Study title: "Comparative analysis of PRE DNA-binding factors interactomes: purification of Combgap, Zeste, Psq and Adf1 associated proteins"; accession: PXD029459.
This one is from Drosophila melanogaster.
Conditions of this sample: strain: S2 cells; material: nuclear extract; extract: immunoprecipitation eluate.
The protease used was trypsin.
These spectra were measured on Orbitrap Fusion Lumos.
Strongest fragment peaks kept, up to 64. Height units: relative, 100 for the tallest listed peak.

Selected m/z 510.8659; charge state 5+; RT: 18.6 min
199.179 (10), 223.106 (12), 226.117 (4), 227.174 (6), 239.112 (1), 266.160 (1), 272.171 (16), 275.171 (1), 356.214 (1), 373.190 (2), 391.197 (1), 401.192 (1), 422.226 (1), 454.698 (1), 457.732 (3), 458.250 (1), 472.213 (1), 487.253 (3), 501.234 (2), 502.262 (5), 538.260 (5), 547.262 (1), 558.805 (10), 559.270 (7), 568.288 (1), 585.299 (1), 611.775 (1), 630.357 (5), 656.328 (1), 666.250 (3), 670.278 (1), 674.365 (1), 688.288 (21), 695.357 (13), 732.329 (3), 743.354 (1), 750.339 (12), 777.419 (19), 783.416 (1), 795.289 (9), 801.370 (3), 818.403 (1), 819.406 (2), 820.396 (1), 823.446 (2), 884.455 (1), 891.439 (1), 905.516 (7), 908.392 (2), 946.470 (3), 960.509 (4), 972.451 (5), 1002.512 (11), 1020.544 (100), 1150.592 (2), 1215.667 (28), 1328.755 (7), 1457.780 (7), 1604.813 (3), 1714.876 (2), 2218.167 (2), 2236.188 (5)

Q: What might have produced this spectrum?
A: SYGRPISGQM[Oxidation]EIVGVHKPQHGTR [99%]

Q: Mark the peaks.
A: 1215.667 = y11; 695.357 = y6; 223.106 = a2; 558.805 = y10++; 1457.780 = y13; 1328.755 = y12; 2236.188 = y21-CH4SO; 538.260 = b10-H2O++; 960.509 = y8; 946.470 = b9; 1604.813 = y14; 823.446 = y7; 1150.592 = y21++; 1714.876 = y15-H2O; 611.775 = b11++; 401.192 = b8-NH3++; 674.365 = b6; 547.262 = b10++; 818.403 = b8
Probable co-eluting peptide: DKFQNIGAK (2+, m/z 510.78): 275.171 = y3; 391.197 = b3; 630.357 = y6; 777.419 = y7; 905.516 = y8